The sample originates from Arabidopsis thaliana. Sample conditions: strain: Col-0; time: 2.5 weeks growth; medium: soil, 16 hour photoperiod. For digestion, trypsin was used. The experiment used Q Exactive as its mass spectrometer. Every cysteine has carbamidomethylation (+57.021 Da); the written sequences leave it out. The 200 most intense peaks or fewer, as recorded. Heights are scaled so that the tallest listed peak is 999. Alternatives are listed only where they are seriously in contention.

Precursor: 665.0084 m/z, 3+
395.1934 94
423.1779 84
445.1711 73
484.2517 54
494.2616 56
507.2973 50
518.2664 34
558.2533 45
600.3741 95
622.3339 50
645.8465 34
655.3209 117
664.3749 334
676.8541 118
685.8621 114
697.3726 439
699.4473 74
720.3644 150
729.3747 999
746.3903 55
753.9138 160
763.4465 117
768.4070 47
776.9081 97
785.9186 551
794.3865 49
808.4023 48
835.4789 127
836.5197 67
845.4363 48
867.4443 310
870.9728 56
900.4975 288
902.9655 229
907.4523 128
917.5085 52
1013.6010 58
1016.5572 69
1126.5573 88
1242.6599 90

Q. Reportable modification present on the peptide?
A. Yes, it carries oxidation on M15.

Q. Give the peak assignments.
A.
494.2616,y4
763.4465,y7 +VGI
900.4975,y8 +H
1013.6010,y9 +L
507.2973,y9++
1242.6599,y11 +ND
685.8621,y12++ +Q
729.3747,y13++ +S
785.9186,y14++ +I
867.4443,y15++ +Y
902.9655,y16++ +A
600.3741,y6-CH4SO
676.8541,y12-H2O++
697.3726,y13-CH4SO++
720.3644,y13-H2O++
776.9081,y14-H2O++
870.9728,y16-CH4SO++
518.2664,b5-H2O
445.1711,int(SQND)

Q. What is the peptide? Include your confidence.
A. TSAYISQNDLHVGIM(ox)TVK
Chance of being right: 99%

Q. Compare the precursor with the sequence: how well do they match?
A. Compared with the calculated m/z (665.0068), the error amounts to +2.4 ppm.

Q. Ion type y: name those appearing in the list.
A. y4, y7, y8, y9, y11, y12, y13, y14, y15 and y16.

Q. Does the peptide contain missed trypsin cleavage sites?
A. No site was missed.